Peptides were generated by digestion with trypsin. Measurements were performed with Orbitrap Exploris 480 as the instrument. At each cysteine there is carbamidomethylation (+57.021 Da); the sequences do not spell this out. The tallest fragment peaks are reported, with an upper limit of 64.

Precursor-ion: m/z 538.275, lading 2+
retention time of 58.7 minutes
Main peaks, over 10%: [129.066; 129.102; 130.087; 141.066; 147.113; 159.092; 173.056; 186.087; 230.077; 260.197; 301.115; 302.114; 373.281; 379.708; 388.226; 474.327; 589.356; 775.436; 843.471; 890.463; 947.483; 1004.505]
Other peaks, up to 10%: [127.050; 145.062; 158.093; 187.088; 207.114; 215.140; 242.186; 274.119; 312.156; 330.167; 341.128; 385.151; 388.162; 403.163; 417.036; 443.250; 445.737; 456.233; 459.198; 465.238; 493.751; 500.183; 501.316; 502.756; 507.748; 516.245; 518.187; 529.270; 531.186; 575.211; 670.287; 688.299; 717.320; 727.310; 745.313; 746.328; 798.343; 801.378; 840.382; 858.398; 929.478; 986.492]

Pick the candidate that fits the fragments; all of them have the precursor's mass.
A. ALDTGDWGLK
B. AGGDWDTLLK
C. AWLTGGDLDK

B: AGGDWDTLLK. b and y ions that find a matching peak: 4 for A, 15 for B and 4 for C.

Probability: 99%
Peak annotations:
b2: 129.066
y1-18: 129.102
y1-17: 130.087
int(GD-28): 145.062
y1: 147.113
a3: 158.093
immonium W: 159.092
int(GD): 173.056
b3: 186.087
int(TL): 215.140
int(GGD): 230.077
y2-18: 242.186
y2: 260.197
int(DW-28): 274.119
b4: 301.115
int(DW): 302.114
int(DTL-18): 312.156
int(DTL): 330.167
y3: 373.281
y6-17^2+: 379.708
int(WDT-18): 385.151
y6^2+: 388.226
int(WDT): 403.163
int(DTLL): 443.250
y7^2+: 445.737
y8-18^2+: 465.238
y4: 474.327
y9-18^2+: 493.751
y9^2+: 502.756
int(WDTL): 516.245
int(DWDT): 518.187
prec-18^2+: 529.270
y5: 589.356
y6: 775.436
b8-18: 798.343
y7: 890.463
y8-18: 929.478
y8: 947.483
y9-18: 986.492
y9: 1004.505